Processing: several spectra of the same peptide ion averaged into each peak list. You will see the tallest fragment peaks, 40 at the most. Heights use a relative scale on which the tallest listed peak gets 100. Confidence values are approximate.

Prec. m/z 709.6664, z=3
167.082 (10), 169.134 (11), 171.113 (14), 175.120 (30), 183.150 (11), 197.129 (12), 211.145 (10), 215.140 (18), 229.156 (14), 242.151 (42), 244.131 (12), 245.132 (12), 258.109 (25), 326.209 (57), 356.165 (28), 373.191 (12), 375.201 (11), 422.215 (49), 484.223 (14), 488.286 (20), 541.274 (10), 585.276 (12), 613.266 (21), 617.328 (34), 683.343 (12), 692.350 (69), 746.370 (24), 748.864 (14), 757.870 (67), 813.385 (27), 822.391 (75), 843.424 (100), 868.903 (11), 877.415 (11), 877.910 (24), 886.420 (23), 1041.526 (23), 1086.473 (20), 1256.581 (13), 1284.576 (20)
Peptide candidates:
  Q(pyro)MLQEMGREPTPEELAER - 0.99
Mods: cyclisation to pyroglutamate on Q1
Chemical formula: C88H143N25O32S2
Bonds covered: 11 of 17
Source protein: RNA polymerase sigma factor RpoD (rpoD, P00579)
Position in protein: 469-486
Organism: Escherichia coli
Residues whose order the peaks leave open: Q1-L3, G7-E9, P10-T11, A16-E17
Fragment matches: y1 = 175.120 | int. LQ = 242.151 | int. ML = 245.132 | int. QE = 258.109 | b3 = 356.165 | int. MLQ = 373.191 | y3 = 375.201 | y7 2+ = 422.215 | b4 = 484.223 | y4 = 488.286 | a5 = 585.276 | b5 = 613.266 | y5 = 617.328 | y12-H2O 2+ = 683.343 | y12 2+ = 692.350 | y6 = 746.370 | y13-H2O 2+ = 748.864 | y13 2+ = 757.870 | y14-H2O 2+ = 813.385 | y14 2+ = 822.391 | y7 = 843.424 | y15-H2O 2+ = 877.415 | y15-NH3 2+ = 877.910 | y15 2+ = 886.420 | y9 = 1041.526 | b9 = 1086.473 | a11 = 1256.581 | b11 = 1284.576

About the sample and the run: Derived from Escherichia coli. Dissociation method: HCD.